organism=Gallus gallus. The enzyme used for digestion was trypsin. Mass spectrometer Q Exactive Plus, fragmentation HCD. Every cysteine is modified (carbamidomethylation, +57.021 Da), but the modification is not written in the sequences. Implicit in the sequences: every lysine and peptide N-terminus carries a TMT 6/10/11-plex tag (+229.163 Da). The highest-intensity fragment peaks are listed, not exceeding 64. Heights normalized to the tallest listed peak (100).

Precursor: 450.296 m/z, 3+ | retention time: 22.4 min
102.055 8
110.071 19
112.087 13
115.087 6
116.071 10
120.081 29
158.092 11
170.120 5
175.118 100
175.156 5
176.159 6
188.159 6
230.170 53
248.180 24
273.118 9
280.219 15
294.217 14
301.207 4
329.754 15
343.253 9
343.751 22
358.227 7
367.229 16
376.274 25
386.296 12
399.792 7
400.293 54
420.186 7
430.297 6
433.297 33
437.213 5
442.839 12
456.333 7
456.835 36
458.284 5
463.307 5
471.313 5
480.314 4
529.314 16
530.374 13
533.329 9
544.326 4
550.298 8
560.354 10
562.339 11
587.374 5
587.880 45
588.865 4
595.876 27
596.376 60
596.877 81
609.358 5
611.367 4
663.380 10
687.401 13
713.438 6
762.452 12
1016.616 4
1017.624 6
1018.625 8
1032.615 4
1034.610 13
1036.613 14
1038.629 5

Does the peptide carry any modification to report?
The answer is no.

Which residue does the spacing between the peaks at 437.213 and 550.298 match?
Between the peaks lies a gap of 113.085, matching leucine or isoleucine (L/I), for which the residue mass is 113.084.

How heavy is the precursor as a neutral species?
(m/z − 1.00728) × 3 = 1347.866 Da.

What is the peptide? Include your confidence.
  KVLIFDR, probability 99%

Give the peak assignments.
y1 = 175.118 | y3 = 437.213 | y4 = 550.298 | y5 = 663.380 | y6 = 762.452 | b1^2 = 294.217 | b2^2 = 343.751 | b3^2 = 400.293 | b4^2 = 456.835 | b5^2 = 530.374 | b6^2 = 587.880 | y1-NH3 = 158.092 | y2-NH3 = 273.118 | y3-NH3 = 420.186 | imm. R-NH3 = 112.087 | imm. F = 120.081 | tag ion = 230.170

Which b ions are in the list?
b1, b2, b3, b4, b5 and b6.

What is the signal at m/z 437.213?
The peak at m/z 437.213 is the ion y3, which here means the last 3 residues (FDR), charge 1+.

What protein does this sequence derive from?
17S U2 SnRNP complex component HTATSF1 (HTATSF1, F1P1G7), residues 305 to 311; the same sequence is also encoded elsewhere (other genes: 1).

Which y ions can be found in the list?
y1, y3, y4, y5 and y6.